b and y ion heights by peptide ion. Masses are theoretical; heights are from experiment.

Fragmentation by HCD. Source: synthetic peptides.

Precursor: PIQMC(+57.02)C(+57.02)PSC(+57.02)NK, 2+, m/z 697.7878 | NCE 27
147.113 6 y1
211.144 51 b2
261.156 13 y2
339.203 79 b3
383.155 1 y6 2+
421.186 12 y3
463.170 3 y7 2+
470.243 14 b4
508.218 8 y4
528.690 2 y8 2+
592.719 29 y9 2+
605.271 80 y5
630.274 11 b5
649.261 10 y10 2+
765.302 36 y6
790.304 14 b6
887.357 1 b7
925.332 62 y7
974.389 4 b8
1056.373 96 y8
1134.420 3 b9
1184.432 100 y9
1248.463 2 b10
1297.516 18 y10

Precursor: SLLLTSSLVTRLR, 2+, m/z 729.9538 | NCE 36
175.119 100 y1
201.123 88 b2
288.203 28 y2
314.207 58 b3
573.354 20 y10 2+
629.896 18 y11 2+
914.556 32 b9
931.568 21 y8
1032.616 16 y9
1284.789 12 b12

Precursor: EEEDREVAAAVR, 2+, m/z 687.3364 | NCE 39
175.119 100 y1
259.092 15 b2
274.187 8 y2
345.224 11 y3
388.135 1 b3
394.656 1 b6 2+
416.262 21 y4
436.259 68 y8 2+
444.191 1 b7 2+
479.709 4 b8 2+
487.299 46 y5
493.773 32 y9 2+
515.228 3 b9 2+
558.294 19 y10 2+
586.367 41 y6
622.815 18 y11 2+
659.263 9 b5
715.410 42 y7
788.306 10 b6
887.374 8 b7
958.411 17 b8
1029.448 23 b9
1100.485 30 b10
1199.554 7 b11

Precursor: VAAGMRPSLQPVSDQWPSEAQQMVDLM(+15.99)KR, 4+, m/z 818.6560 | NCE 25
171.113 26 b2
175.119 7 y1
242.150 5 b3
450.249 2 y3
506.274 18 b10 2+
516.922 6 y13 3+
554.800 16 b11 2+
563.333 7 y4
586.313 7 b6
604.334 4 b12 2+
618.315 4 y10 2+
647.850 3 b13 2+
678.360 10 y5
705.364 100 b14 2+
726.353 5 y12 2+
754.361 30 y19 3+
769.393 6 b15 2+
770.398 11 b8
774.879 89 y13 2+
862.433 8 b16 2+
867.919 24 y14 2+
883.482 16 b9
908.469 7 y7
931.948 7 y15 2+
989.461 8 y16 2+
1010.825 5 y26 3+
1011.540 73 b10
1032.978 34 y17 2+
1034.504 23 y27 3+
1036.528 4 y8
1058.183 5 y28 3+
1082.512 4 y18 2+
1108.593 4 b11
1131.038 36 y19 2+
1164.586 5 y9
1207.662 4 b12
1235.624 5 y10
1409.721 6 b14
1451.698 4 y12
1537.779 4 b15
1548.751 12 y13

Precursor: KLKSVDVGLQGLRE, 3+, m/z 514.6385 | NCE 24
148.060 5 y1
237.637 1 y4 2+
242.186 4 b2
278.694 1 b5 2+
301.666 25 y5 2+
304.162 6 y2
336.208 9 b6 2+
358.208 16 y6 2+
370.281 2 b3
385.742 18 b7 2+
386.719 7 y7 2+
414.253 11 b8 2+
417.246 8 y3
436.253 8 y8 2+
470.795 39 b9 2+
474.267 100 y4
493.767 1 y9 2+
534.824 36 b10 2+
556.382 4 b5
563.335 3 b11 2+
586.817 1 y11 2+
602.326 92 y5
619.877 2 b12 2+
650.865 3 y12 2+
671.409 12 b6
697.928 3 b13 2+
707.407 6 y13 2+
715.410 10 y6
770.477 13 b7
772.431 22 y7
827.499 18 b8
871.500 2 y8
940.583 11 b9
986.527 1 y9

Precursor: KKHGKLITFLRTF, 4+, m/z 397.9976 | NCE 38
129.102 55 b2 2+
166.086 18 y1
257.197 4 b2
267.134 9 y2
346.732 8 b6 2+
394.256 2 b3
399.245 4 y10 3+
403.274 2 b7 2+
423.235 52 y3
451.278 4 b4
453.798 2 b8 2+
536.319 100 y4
579.373 4 b5
683.388 35 y5
692.457 5 b6
784.435 5 y6

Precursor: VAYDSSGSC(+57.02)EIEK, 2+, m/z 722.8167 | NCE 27
147.113 11 y1
171.113 52 b2
276.155 12 y2
334.176 9 b3
389.239 7 y3
449.203 18 b4
498.719 6 y9 2+
536.235 6 b5
637.764 29 y11 2+
673.282 6 y12 2+
678.313 9 y5
765.345 18 y6
822.366 60 y7
909.398 54 y8
996.430 100 y9
1111.457 78 y10
1274.521 78 y11
1345.558 15 y12

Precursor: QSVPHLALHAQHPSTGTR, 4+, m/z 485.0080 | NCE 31
175.119 16 y1
216.098 5 b2
309.664 88 y6 2+
315.166 5 b3
333.188 12 y3
364.516 9 y10 3+
378.193 11 y7 2+
425.890 5 y12 3+
434.236 32 y4
442.223 3 y8 2+
463.585 14 y13 3+
477.741 21 y9 2+
509.271 38 y14 3+
521.268 60 y5
535.615 9 b15 3+
541.622 78 y15 3+
546.271 39 y10 2+
602.813 21 y11 2+
603.655 4 y17 3+
618.321 100 y6
638.331 62 y12 2+
694.873 45 y13 2+
755.379 16 y7
763.403 10 y14 2+
811.929 5 y15 2+
883.438 4 y8
954.475 4 y9

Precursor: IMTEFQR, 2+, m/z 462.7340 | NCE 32
175.119 9 y1
245.132 8 b2
303.178 3 y2
340.672 1 y5 2+
346.180 1 b3
406.192 1 y6 2+
450.246 19 y3
579.289 13 y4
680.336 100 y5
811.377 35 y6

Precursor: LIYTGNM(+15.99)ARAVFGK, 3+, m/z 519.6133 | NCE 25
147.113 1 y1
204.134 2 y2
227.175 14 b2
351.203 3 y3
390.239 1 b3
448.245 1 y8 2+
450.271 1 y4
491.286 1 b4
505.266 1 y9 2+
521.308 1 y5
533.777 10 y10 2+
584.301 18 y11 2+
665.832 100 y12 2+
722.374 7 y13 2+
748.446 1 y7
895.482 1 y8
1066.546 1 y10

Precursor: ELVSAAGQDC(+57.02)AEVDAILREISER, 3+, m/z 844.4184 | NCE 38
175.119 67 y1
243.134 95 b2
342.202 10 b3
504.278 19 y4
543.817 100 y9 2+
601.330 9 y10 2+
650.865 18 y11 2+
715.386 15 y12 2+
750.904 14 y13 2+
830.920 88 y14 2+
888.433 34 y15 2+
980.973 79 y17 2+
1016.492 59 y18 2+
1052.010 37 y19 2+
1086.627 20 y9
1095.526 61 y20 2+
1145.061 18 y21 2+
1300.722 54 y11

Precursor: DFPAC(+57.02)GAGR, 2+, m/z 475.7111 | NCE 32
175.119 9 y1
232.140 2 y2
260.618 3 y5 2+
263.103 8 b2
296.137 2 y6 2+
303.178 2 y3
344.663 100 y7 2+
360.155 2 b3
360.199 20 y4
418.198 1 y8 2+
431.193 1 b4
520.230 67 y5
591.267 59 y6
688.320 98 y7

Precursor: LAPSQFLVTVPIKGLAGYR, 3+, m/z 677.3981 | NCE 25
175.119 2 y1
185.128 37 b2
282.181 2 b3
369.213 1 b4
382.724 3 y7 2+
395.204 1 y3
466.241 2 y4
487.793 24 y9 2+
497.272 3 b5
537.327 7 y10 2+
579.325 1 y5
587.851 15 y11 2+
636.346 11 y6
637.385 24 y12 2+
644.340 3 b6
693.927 23 y13 2+
757.424 2 b7
764.441 3 y7
767.461 32 y14 2+
831.490 22 y15 2+
875.007 25 y16 2+
923.533 100 y17 2+
959.051 5 y18 2+
974.578 12 y9
1073.647 1 y10
1174.694 2 y11
1273.763 2 y12

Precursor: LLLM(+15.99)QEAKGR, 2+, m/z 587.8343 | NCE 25
175.119 3 y1
227.175 33 b2
232.140 14 y2
340.259 9 b3
360.235 6 y3
418.208 16 y7 2+
431.272 13 y4
474.750 100 y8 2+
487.295 6 b4
531.292 33 y9 2+
560.315 10 y5
615.353 2 b5
688.374 20 y6
744.396 4 b6
815.433 3 b7
835.409 21 y7
943.528 3 b8
948.493 25 y8
1000.550 1 b9
1061.577 1 y9